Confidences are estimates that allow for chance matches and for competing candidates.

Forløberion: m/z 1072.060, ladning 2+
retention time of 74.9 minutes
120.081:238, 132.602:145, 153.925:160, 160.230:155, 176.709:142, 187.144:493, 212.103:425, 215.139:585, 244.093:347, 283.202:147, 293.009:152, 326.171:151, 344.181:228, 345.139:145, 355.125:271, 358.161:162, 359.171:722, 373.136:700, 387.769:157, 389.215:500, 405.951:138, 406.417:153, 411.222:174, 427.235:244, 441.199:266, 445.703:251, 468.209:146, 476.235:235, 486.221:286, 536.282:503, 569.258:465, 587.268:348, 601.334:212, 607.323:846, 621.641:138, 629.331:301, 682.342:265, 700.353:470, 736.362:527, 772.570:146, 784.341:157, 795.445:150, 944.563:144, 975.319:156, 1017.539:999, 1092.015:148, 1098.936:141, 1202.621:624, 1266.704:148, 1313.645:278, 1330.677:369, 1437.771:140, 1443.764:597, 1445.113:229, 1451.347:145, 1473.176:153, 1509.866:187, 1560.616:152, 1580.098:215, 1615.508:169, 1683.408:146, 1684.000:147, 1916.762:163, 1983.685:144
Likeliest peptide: TLEDQIIQANPALEAFGNAK (99%)
Modified residues: none
Monoisotopic mass: 2142.0957 Da
Explained intensity: 63%
Observed mass: 2142.105 Da
Stretches of unproven order: T1-L2, D4-Q5, A9-N10, P11-L13, G17-K20
Ions assigned: {"immonium F": 120.081, "a2": 187.144, "internal NP": 212.103, "b2": 215.139, "internal DQ": 244.093, "b3-H2O": 326.171, "b3": 344.181, "internal EDQ-H2O": 355.125, "internal LED": 358.161, "internal EDQ": 373.136, "y4": 389.215, "internal PALE": 411.222, "b4-H2O": 441.199, "internal LEDQ": 486.221, "y5": 536.282, "b5-H2O": 569.258, "b5": 587.268, "y6": 607.323, "internal PALEAF": 629.331, "b6-H2O": 682.342, "b6": 700.353, "y7": 736.362, "y10": 1017.539, "y12": 1202.621, "y13-NH3": 1313.645, "y13": 1330.677, "y14": 1443.764}

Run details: The sample comes from Homo sapiens. Sample conditions: clinical group: histologically normal; time: adult; material: heart; extract: basic reversed-phase peptide fractionation; method: basic reversed-phase fractionation, LTQ Orbitrap Elite; fraction: 21. MS/MS fragmentation: HCD.